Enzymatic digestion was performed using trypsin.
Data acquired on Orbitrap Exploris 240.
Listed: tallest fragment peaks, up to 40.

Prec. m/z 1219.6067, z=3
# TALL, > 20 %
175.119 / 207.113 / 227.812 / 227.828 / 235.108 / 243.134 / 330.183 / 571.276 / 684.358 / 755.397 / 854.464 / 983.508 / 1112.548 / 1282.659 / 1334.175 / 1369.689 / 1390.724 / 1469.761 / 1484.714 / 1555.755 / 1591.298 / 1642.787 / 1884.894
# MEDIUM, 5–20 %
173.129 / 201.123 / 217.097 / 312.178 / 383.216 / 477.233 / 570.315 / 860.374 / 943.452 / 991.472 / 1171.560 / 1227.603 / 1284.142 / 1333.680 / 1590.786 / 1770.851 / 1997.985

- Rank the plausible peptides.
    FSLEGGESAIVLLDEVLNQSADSGLEEVAIGMAHR, 0.99

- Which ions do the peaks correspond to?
  - y(1)+, 175.119
- y(2)+, 312.178
- y(3)+, 383.216
- y(5)+, 571.276
- y(6)+, 684.358
- y(7)+, 755.397
- y(8)+, 854.464
- y(9)+, 983.508
- y(10)+, 1112.548
- y(12)+, 1282.659
- y(13)+, 1369.689
- y(14)+, 1484.714
- y(15)+, 1555.755
- y(16)+, 1642.787
- y(17)+, 1770.851
- y(18)+, 1884.894
- y(19)+, 1997.985
- y(23)++, 1227.603
- y(24)++, 1284.142
- y(25)++, 1333.680
- y(31)++, 1590.786
- b(2)+, 235.108
- b(4)+, 477.233
- b(10)+, 991.472
- b(2)-H2O+, 217.097
- b(3)-H2O+, 330.183
- b(9)-H2O+, 860.374
- a(2)+, 207.113
- SL-CO internal, 173.129
- SL internal, 201.123
- LE internal, 243.134
- y(25)++ isotope, 1334.175
- y(31)++ isotope, 1591.298

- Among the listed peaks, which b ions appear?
  b2, b4 and b10.

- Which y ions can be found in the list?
  y1, y2, y3, y5, y6, y7, y8, y9, y10, y12, y13, y14, y15, y16, y17, y18, y19, y23, y24, y25 and y31.

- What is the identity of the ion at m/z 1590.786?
  The ion y(31)++ gives the peak at m/z 1590.786; it corresponds to the last 31 residues (GGESAIVLLDEVLNQSADSGLEEVAIGMAHR), charge 2+.